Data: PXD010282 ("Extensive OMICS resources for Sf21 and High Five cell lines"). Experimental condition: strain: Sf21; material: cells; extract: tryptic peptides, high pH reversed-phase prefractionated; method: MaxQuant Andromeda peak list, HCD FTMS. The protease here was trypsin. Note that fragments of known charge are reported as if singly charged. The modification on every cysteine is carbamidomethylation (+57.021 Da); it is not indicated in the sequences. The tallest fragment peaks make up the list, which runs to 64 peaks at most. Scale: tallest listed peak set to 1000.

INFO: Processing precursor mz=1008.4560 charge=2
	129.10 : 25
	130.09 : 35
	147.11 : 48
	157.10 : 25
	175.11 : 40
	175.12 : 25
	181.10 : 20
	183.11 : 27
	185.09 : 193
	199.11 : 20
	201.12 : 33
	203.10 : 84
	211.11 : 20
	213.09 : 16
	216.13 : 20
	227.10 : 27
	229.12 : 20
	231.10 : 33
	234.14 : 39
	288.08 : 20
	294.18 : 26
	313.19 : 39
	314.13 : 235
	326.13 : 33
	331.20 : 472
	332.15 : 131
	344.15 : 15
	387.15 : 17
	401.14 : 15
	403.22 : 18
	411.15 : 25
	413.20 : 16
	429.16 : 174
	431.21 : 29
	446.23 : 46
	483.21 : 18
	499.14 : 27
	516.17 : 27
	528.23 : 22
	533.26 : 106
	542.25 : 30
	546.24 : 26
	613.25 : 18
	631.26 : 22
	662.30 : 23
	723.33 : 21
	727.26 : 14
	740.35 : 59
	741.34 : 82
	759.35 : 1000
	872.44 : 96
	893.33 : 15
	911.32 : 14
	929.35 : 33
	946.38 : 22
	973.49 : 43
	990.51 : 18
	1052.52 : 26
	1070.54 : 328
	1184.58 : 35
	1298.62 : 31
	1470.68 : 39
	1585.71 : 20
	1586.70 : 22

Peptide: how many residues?
Residues: 19.

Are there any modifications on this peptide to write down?
No, there is none to report.

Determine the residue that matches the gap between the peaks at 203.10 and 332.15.
The distance between the peaks is 129.05, which fits the residue mass of glutamate (E), 129.04.

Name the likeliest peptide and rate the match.
1) TTEVDGDNNPTLPESDPSK, very strong

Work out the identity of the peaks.
759.35 y7, 331.20 y3, 1070.54 y10, 314.13 b3-H2O, 185.09 b2-H2O, 429.16 PESD internal, 332.15 b3, 533.26 y5, 872.44 y8, 203.10 b2, 741.34 y7-H2O, 147.11 y1, 446.23 y4, 973.49 y9, 175.11 a2, 1470.68 y14, 313.19 y3-H2O, 234.14 y2, 1184.58 y11, 130.09 y1-NH3, 201.12 EV-CO internal, 231.10 TE internal, 326.13 EVD-H2O internal, 929.35 b9-NH3, 1298.62 y12, 431.21 b4, 227.10 PE internal, 1052.52 y10-H2O, 546.24 b5, 129.10 y1-H2O, 662.30 y6, 946.38 b9, 528.23 b5-H2O, 211.11 EV-H2O internal, 229.12 EV internal, 216.13 y2-H2O, 181.10 PT-H2O internal, 1585.71 y15, 199.11 PT internal, 288.08 DGD internal, 613.25 PESDPS internal, 403.22 a4, 387.15 VDGD internal, 413.20 b4-H2O, 213.09 DP internal, 401.14 GDNN internal, 344.15 EVD internal

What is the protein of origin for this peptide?
SFRICE_000036 (SFRICE_000036, A0A2H1V429, Spodoptera frugiperda), residues 4 to 22.

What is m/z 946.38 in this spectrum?
m/z 946.38: b9, the first 9 residues (TTEVDGDNN), charge 1+.